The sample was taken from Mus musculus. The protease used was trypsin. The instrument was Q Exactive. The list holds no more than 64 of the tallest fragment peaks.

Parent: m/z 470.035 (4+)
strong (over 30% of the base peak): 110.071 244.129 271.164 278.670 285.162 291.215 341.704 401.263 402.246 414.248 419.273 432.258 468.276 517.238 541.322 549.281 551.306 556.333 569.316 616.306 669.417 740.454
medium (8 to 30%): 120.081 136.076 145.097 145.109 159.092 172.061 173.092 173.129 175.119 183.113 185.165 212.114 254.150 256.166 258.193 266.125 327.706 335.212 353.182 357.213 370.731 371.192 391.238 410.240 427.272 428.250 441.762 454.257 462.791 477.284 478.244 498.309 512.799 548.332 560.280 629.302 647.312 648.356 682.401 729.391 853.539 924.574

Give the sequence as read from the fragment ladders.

The precursor is at m/z 470.035, its charge is 4+, and its neutral mass is 1876.111 Da.

With water plus a proton (19.018) as the starting point, the y ladder from the C-terminus reads:
y1 291.215: +272.197 = K(+144.10)
y2 419.273: +128.058 = Q
y3 556.333: +137.060 = H
y4 669.417: +113.084 = L/I
y5 740.454: +71.037 = A
y6 853.539: +113.085 = L/I
y7 924.574: +71.035 = A
Delta (MH+ - last y): 952.54 = a gap of unknown composition

b ladder, read from the N-terminal end, beginning with a proton (1.007):
b1 258.193: +257.186 = L/I with the terminal +144.10
b3 432.258: +174.065 = a mass that would fit S + S
b4 569.316: +137.058 = H
b5 682.401: +113.085 = L/I

Given the precursor mass, the b ion at 682.401 and the y ion at 924.574 break bonds that are 271.15 apart: a gap of unknown composition

From these steps alone: [+144.1021]-L<gap 174.065>HL<gap 271.15>ALALHQK[+144.1021]. Leu and Ile weigh the same, so both are written L.

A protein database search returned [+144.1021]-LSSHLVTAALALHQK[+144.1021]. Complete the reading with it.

SS weighs 174.064, for the gap of 174.065.
VTA weighs 271.153, for the gap of 271.15.
The whole peptide comes to 1876.114 Da, against 1876.111 measured.

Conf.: 99%
Peak identities:
110.071 → H immonium
145.097 → internal TA-CO
145.109 → tag ion
173.092 → internal TA
244.129 → internal TAA
256.166 → internal AAL
258.193 → b1
266.125 → internal HQ
278.670 → y3 2+
285.162 → b4 2+
291.215 → y1
335.212 → y4 2+
341.704 → b5 2+
357.213 → internal TAAL
370.731 → y5 2+
391.238 → b6 2+
401.263 → y2-H2O
402.246 → y2-NH3
414.248 → b3-H2O
419.273 → y2
427.272 → y6 2+
432.258 → b3
441.762 → b7 2+
462.791 → y7 2+
468.276 → b8-H2O 2+
477.284 → b8 2+
498.309 → y8 2+
512.799 → b9 2+
541.322 → a4
551.306 → b4-H2O
556.333 → y3
569.316 → b4
669.417 → y4
682.401 → b5
740.454 → y5
853.539 → y6
924.574 → y7